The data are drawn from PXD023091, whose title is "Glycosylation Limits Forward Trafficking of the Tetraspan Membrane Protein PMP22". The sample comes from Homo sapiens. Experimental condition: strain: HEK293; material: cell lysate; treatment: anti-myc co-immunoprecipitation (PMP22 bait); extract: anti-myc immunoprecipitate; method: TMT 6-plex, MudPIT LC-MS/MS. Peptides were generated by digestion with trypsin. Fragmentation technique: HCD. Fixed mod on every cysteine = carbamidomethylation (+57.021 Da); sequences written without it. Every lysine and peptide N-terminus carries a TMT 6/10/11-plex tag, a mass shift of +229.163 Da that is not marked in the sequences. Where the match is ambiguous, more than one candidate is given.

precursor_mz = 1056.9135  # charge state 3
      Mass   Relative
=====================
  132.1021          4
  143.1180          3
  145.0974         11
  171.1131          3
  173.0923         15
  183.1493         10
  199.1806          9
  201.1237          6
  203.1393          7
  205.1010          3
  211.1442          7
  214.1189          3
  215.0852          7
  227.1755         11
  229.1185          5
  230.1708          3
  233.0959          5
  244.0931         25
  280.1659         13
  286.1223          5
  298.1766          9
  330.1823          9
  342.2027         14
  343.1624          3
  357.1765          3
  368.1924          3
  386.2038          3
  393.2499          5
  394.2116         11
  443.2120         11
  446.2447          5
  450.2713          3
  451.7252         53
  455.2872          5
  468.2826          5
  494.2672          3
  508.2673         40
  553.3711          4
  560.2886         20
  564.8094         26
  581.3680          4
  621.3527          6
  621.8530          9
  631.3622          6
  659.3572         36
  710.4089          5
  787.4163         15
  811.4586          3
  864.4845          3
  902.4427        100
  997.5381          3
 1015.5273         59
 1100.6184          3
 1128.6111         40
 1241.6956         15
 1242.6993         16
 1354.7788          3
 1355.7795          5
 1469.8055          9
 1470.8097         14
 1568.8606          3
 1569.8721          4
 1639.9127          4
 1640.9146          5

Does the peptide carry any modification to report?
No, none.

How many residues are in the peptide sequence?
The peptide is 29 residues long.

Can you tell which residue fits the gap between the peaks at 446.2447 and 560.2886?
A residue mass of 114.0429, that of asparagine (N), matches the observed gap of 114.0439.

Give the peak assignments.
132.1021	y1
203.1393	y2
446.2447	b2
560.2886	b3
659.3572	b4
787.4163	b5
902.4427	b6
1015.5273	b7
1128.6111	b8
1241.6956	b9
1354.7788	b10
1469.8055	b11
1639.9127	b13
631.3622	a4
1100.6184	a8
143.1180	internal VA-CO
145.0974	internal TA-CO
171.1131	internal VA
173.0923	internal TA
183.1493	internal PL-CO
199.1806	internal LL-CO
201.1237	internal LS
205.1010	internal MT-CO
211.1442	internal PL
214.1189	internal NV
215.0852	internal MT-H2O
227.1755	internal LL
229.1185	internal DL
233.0959	internal MT
244.0931	internal EN
280.1659	internal PLS-H2O
298.1766	internal PLS
342.2027	internal DLL
343.1624	internal ENV
357.1765	internal QDL
455.2872	internal DLLL
468.2826	internal PLSLG
581.3680	internal PLSLGL
230.1708	tag ion
1242.6993	b9 iso1
1355.7795	b10 iso1
1470.8097	b11 iso1
1640.9146	b13 iso1

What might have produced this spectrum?
SENVQDLLLLDVAPLSLGLETAGGVMTAL - 0.99

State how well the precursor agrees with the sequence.
The theoretical m/z is 1056.9140, which gives an error of -0.5 ppm.

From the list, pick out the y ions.
y1 and y2.

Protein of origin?
Heat shock 70 kDa protein 1A (HSPA1A, P0DMV8), residues 385 to 413.

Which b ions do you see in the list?
b2, b3, b4, b5, b6, b7, b8, b9, b10, b11 and b13.